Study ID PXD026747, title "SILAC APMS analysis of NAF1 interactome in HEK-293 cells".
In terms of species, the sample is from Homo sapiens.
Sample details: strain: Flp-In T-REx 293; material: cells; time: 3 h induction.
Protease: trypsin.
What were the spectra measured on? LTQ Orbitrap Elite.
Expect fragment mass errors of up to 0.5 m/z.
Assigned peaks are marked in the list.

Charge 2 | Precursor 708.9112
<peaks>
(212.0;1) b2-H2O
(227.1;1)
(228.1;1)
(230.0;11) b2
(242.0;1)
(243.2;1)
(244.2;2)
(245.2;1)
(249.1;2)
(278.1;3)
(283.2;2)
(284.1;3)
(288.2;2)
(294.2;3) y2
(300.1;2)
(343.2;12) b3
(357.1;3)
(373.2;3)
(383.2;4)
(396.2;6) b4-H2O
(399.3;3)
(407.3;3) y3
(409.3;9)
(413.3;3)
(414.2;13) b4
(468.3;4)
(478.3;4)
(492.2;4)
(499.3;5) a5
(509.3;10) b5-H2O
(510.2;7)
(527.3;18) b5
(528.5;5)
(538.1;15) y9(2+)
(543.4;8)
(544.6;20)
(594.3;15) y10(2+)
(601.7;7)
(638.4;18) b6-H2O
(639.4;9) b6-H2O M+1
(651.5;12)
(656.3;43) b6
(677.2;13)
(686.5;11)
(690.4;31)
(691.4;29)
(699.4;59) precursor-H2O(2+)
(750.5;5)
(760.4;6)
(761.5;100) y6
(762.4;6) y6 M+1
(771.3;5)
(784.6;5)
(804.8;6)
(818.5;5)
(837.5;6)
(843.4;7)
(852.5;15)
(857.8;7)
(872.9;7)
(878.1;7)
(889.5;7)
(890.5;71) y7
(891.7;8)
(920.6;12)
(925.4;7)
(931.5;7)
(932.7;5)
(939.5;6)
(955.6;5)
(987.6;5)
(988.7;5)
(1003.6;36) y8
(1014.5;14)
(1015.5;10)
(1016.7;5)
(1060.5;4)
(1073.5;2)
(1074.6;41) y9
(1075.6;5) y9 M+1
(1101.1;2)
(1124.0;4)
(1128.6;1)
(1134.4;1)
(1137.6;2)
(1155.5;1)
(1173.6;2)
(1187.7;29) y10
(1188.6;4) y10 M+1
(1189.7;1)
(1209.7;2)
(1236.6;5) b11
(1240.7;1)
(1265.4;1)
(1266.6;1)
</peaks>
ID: TQIALEPEQILR[+6.0201]
Match confidence: 99%
Formula: C56[13C]6H107N17O20
Mass error: -0.1 ppm
Source protein: Programmed cell death protein 2 (PDCD2, Q16342)
Observed mass: 1415.808 Da
Order not shown by the fragments: T1-Q2, P7-Q9